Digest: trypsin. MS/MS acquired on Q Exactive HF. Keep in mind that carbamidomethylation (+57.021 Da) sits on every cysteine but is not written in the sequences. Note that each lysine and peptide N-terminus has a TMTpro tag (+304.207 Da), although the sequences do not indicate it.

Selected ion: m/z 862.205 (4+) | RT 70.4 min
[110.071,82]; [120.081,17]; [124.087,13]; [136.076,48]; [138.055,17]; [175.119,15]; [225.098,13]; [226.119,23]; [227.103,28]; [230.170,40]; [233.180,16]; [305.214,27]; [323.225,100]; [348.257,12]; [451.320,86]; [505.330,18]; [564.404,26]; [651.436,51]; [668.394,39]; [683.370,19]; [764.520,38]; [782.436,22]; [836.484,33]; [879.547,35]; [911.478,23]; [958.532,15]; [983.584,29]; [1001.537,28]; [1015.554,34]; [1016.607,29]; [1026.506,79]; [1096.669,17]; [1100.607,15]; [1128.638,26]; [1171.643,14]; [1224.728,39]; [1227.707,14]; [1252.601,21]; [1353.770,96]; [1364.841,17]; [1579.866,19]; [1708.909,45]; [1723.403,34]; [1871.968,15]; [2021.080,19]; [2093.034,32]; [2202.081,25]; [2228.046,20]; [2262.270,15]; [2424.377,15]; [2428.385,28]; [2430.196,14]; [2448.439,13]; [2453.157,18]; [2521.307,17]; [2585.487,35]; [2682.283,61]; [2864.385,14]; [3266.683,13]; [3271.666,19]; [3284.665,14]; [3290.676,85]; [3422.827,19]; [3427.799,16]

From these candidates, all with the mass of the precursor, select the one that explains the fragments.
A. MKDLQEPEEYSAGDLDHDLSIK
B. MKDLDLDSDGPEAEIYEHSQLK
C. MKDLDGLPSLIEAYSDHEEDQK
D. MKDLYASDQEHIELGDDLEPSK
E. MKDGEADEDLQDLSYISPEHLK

A, which is MKDLQEPEEYSAGDLDHDLSIK.

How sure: firm, 99%
Peaks accounted for: 110.07 is imm. H; 136.08 is imm. Y; 227.10 is internal EP; 305.21 is cleaved tag; 451.32 is y1; 564.40 is y2; 651.44 is y3; 764.52 is y4; 879.55 is y5; 983.58 is b3; 1016.61 is y6; 1096.67 is b4; 1224.73 is b5; 1353.77 is b6; 1579.87 is b8; 1708.91 is b9; 1723.40 is precursor^2+; 1871.97 is b10; 2093.03 is y16; 2202.08 is b14; 2430.20 is b16; 2682.28 is b18; 2864.39 is b20-H2O